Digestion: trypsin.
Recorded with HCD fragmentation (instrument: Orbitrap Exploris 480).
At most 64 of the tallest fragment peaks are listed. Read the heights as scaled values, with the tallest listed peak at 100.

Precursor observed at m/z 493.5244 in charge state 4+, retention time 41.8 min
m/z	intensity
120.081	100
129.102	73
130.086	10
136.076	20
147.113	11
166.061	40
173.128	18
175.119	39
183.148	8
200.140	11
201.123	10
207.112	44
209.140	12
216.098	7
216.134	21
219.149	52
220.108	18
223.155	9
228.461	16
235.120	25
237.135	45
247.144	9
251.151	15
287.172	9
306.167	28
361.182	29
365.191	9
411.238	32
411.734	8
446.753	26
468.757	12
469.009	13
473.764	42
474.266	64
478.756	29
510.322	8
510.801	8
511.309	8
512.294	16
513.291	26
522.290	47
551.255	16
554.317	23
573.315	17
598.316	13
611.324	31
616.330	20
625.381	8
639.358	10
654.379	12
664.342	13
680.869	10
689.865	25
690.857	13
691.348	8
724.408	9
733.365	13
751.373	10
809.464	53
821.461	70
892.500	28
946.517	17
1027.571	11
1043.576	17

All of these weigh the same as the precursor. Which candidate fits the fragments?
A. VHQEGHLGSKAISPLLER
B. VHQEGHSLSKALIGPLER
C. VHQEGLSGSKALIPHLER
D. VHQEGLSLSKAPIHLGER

D. Ion matches (b and y): 4 for A, 4 for B, 7 for C and 18 for D.

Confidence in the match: 0.99
Assignments: y1 (175.119) | a2 (209.140) | b2 (237.135) | SKA internal (287.172) | y5^2 (306.167) | y3 (361.182) | b3 (365.191) | y7^2 (411.238) | y8^2 (446.753) | y17^4 (468.757) | y17^4 13C (469.009) | y4 (474.266) | y9^2 (510.801) | b5 (551.255) | y10^2 (554.317) | y5 (611.324) | y12^2 (654.379) | b6 (664.342) | y6 (724.408) | b7-18 (733.365) | b7 (751.373) | y7 (821.461) | y8 (892.500)